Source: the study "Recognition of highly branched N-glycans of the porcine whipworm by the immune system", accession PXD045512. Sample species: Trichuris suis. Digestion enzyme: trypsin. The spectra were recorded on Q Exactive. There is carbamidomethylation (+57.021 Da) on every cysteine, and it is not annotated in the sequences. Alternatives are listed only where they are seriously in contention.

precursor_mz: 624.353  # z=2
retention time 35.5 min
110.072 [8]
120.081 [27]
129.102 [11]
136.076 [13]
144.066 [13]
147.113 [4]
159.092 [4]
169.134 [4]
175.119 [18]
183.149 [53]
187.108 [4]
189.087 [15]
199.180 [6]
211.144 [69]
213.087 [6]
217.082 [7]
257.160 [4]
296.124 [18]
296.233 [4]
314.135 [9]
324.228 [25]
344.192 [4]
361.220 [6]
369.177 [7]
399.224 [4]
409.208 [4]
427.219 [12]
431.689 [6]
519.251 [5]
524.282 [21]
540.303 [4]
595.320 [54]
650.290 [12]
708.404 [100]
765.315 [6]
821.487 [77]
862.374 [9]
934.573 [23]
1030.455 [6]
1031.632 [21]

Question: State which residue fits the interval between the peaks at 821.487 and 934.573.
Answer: That is a gap of 113.086, so it matches leucine or isoleucine (L/I) (residue mass 113.084).

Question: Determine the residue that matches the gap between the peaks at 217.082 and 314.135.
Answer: The interval measures 97.053 and matches proline (P), residue mass 97.053.

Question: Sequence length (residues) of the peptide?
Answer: Length: 11 residues.

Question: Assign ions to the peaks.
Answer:
mz,ion
136.076,imm. Y
175.119,y1+
183.149,internal PL-CO
187.108,internal SV
189.087,a2+
211.144,internal PL
217.082,b2+
257.160,y2-NH3+
296.124,b3-H2O+
314.135,b3+
324.228,internal PLI
344.192,y3-NH3+
361.220,y3+
399.224,a4+
409.208,b4-H2O+
427.219,b4+
524.282,y4+
540.303,b5+
595.320,y5+
708.404,y6+
821.487,y7+
934.573,y8+
1031.632,y9+

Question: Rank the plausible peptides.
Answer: DTPLIIAYSVR
Probability: 99%
Runners-up: -

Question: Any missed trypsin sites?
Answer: No missed sites.

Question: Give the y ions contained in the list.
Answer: y1, y3, y4, y5, y6, y7, y8 and y9.

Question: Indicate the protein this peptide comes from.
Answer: Calreticulin (M513_04102, A0A085NG03), residues 91 to 101.